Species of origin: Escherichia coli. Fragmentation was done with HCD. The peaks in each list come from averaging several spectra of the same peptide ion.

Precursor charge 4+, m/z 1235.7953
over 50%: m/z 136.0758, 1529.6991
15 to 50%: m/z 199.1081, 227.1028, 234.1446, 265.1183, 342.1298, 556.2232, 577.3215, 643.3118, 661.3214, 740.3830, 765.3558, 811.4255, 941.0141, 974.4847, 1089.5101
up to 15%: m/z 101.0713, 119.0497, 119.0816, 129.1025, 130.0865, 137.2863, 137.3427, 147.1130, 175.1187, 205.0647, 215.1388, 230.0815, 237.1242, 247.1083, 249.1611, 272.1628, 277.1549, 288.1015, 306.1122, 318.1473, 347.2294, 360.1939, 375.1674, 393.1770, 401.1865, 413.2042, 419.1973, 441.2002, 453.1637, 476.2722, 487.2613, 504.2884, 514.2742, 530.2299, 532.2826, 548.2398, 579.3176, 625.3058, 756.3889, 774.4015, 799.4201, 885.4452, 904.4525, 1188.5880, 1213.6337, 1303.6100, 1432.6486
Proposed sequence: IGM(+15.99)TLEIELGC(+57.02)TGGEEDGVDNSHMDASALYTQPEDVDYAYTELSK
Confidence: probable
Modifications: oxidation on M3 and carbamidomethylation on C11; Chemical formula: C208H319N51O82S3; Calculated monoisotopic mass: 4939.1522 Da; Bonds covered: 18 of 44; From protein: Fructose-bisphosphate aldolase class 2 (fbaA, P0AB71); Residues: 168-212; Organism: Escherichia coli; Residues the ladder does not order: I1-M3, E8-Q32
Fragment ions: 147.1130 -> y1, 234.1446 -> y2, 347.2294 -> y3, 476.2722 -> y4, 577.3215 -> y5, 740.3830 -> y6, 811.4255 -> y7, 974.4847 -> y8, 1089.5101 -> y9, 1188.5880 -> y10, 1303.6100 -> y11, 1432.6486 -> y12, 1529.6991 -> y13, 765.3558 -> y13²⁺, 318.1473 -> b3, 419.1973 -> b4, 532.2826 -> b5, 661.3214 -> b6, 774.4015 -> b7, 129.1025 -> y1-H2O, 130.0865 -> y1-NH3, 401.1865 -> b4-H2O, 514.2742 -> b5-H2O, 643.3118 -> b6-H2O, 756.3889 -> b7-H2O, 885.4452 -> b8-H2O, 504.2884 -> a5, 199.1081 -> int. PE-CO, 205.0647 -> int. GM(+15.99), 215.1388 -> int. TL, 227.1028 -> int. PE, 230.0815 -> int. DN, 237.1242 -> int. YT-CO, 247.1083 -> int. YT-H2O, 249.1611 -> int. LY-CO, 265.1183 -> int. YT, 272.1628 -> int. SAL, 277.1549 -> int. LY, 288.1015 -> int. GM(+15.99)T-H2O, 306.1122 -> int. GM(+15.99)T, 342.1298 -> int. PED, 375.1674 -> int. YTQ-H2O, 393.1770 -> int. YTQ, 441.2002 -> int. PEDV, 556.2232 -> int. PEDVD, 101.0713 -> imm(Q), 136.0758 -> imm(Y)